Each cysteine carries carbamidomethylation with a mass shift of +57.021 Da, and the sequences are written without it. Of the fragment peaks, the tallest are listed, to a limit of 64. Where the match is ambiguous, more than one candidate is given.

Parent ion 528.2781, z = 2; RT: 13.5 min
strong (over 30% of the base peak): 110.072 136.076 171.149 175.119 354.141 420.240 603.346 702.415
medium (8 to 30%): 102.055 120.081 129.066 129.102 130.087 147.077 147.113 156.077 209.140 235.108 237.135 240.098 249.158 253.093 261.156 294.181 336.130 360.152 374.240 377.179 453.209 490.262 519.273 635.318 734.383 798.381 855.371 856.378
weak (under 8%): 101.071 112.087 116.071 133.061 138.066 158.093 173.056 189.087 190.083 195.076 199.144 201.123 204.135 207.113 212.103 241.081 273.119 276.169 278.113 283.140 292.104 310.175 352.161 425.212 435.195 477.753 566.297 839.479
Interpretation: TDHVIISDR
Reliability: 99%
Modifications: none
Molecular formula: C44H74N14O16
Mass error: +0.9 ppm
Matched intensity: 59%
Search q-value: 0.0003
Matched peaks: 175.119 [y1]; 377.179 [y3]; 490.262 [y4]; 603.346 [y5]; 702.415 [y6]; 839.479 [y7]; 420.240 [y7²⁺]; 477.753 [y8²⁺]; 354.141 [b3]; 453.209 [b4]; 566.297 [b5]; 158.093 [y1-NH3]; 273.119 [y2-NH3]; 360.152 [y3-NH3]; 336.130 [b3-H2O]; 435.195 [b4-H2O]; 189.087 [a2]; 425.212 [a4]; 519.273 [prec-H2O²⁺]; 201.123 [internal IS]; 209.140 [internal HV-CO]; 237.135 [internal HV]; 253.093 [internal DH]; 352.161 [internal DHV]; 110.072 [immonium H]; 112.087 [immonium R-NH3]

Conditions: Enzymatic digestion was performed using trypsin. The instrument in this experiment was Q Exactive HF; ions were fragmented by HCD.